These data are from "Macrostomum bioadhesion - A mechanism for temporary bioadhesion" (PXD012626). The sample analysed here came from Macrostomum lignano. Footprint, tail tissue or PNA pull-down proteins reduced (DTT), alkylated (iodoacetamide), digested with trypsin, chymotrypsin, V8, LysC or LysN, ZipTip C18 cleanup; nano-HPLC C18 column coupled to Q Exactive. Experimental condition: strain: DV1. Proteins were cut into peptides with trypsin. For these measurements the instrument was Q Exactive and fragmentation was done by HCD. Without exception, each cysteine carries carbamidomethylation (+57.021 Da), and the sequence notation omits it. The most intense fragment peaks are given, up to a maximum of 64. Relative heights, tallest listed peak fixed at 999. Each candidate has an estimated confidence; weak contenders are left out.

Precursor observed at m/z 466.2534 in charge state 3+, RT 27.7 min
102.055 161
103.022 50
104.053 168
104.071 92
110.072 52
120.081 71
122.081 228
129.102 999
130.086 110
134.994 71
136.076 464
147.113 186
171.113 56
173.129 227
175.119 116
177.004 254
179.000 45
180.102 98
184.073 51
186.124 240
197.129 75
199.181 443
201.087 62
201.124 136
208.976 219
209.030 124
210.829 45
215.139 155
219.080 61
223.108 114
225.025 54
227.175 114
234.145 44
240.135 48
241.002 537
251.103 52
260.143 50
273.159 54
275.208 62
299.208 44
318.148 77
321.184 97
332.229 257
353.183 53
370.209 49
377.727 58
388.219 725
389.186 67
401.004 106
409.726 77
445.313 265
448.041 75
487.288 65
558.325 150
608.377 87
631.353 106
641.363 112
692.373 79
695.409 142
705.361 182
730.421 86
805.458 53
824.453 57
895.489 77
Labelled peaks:
ion	m/z
imm E	102.055
imm M	104.053
y1-H2O	129.102
y1-NH3	130.086
imm Y	136.076
y1	147.113
b2	260.143
y2	275.208
internal-LGK	299.208
y3	332.229
b3	389.186
y4	445.313
y5	608.377
y6	695.409
y7	824.453
y8	895.489
Peptide call: MKEIAESYLGKK (0.90)
Modified residues: none | Elemental formula: C62H105N15O19S | Calculated mass: 1395.7432 Da | Matched intensity: 34% | Bond coverage: 10 of 11 | Measured neutral mass: 1395.738 Da | Order not fixed by the main ion series: M1-K2